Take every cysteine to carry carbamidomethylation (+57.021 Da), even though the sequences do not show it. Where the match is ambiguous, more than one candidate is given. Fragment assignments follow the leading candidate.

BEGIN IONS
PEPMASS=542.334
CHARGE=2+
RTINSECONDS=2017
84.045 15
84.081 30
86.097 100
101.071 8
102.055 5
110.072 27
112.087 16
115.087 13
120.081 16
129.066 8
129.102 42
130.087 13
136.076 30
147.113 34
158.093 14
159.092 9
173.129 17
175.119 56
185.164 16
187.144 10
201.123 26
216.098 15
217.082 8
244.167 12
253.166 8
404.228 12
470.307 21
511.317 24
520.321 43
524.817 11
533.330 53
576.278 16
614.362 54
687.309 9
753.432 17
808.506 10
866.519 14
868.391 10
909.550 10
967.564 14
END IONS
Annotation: 86.097 [imm(L/I)] | 101.071 [int(AG-CO)] | 112.087 [imm(R-NH3)] | 129.066 [int(AG)] | 158.093 [y1-NH3] | 173.129 [a2] | 175.119 [y1] | 201.123 [b2] | 404.228 [y4] | 470.307 [b4] | 533.330 [precursor-H2O 2+] | 614.362 [y6] | 753.432 [y7-NH3] | 808.506 [b8] | 866.519 [y8-NH3] | 909.550 [b9] | 967.564 [y9-NH3]
Matches: {"VTIRPIAGTR": "high, 99%"}
Modifications: none
Chemical formula: C47H86N16O13
Calculated mass: 1082.6560 Da
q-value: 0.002
Precursor neutral mass: 1082.653 Da
Order taken from the database: V1-T2, I3-R4, P5-I6, A7-G8

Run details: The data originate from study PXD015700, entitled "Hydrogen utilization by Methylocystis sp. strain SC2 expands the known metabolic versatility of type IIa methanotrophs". Organism(s): Methylocystis hydrogenophila. Protease for the digest: trypsin. MS used: Q Exactive.